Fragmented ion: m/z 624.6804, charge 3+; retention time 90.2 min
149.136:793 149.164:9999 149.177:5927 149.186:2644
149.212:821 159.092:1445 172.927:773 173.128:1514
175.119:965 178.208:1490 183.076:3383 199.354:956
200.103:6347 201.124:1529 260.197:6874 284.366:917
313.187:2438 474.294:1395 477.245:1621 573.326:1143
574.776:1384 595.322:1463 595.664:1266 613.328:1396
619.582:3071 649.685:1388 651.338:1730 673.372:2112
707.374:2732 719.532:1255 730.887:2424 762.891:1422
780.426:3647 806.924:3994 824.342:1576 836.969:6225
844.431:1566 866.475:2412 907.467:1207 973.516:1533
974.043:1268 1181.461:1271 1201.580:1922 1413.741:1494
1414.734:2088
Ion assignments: 260.197 y2, 474.294 y4, 730.887 y12^2, 780.426 y13^2, 836.969 y14^2, 200.103 b2, 313.187 b3, 806.924 b14^2, 183.076 b2-17
First choice: AQLVDMKRLEVDVDIK (good)
Monoisotopic mass: 1871.0186 Da
Mass error: +0.4 ppm
Share of listed intensity explained: 35%
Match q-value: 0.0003
Observed mass: 1871.019 Da

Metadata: Source organism: Macaca mulatta. Sample conditions: material: depleted plasma; health: cortical injury of primary motor cortex; time: 14 days after injury (before second infusion). The digest was prepared with trypsin. Setup: Orbitrap Fusion Lumos, HCD.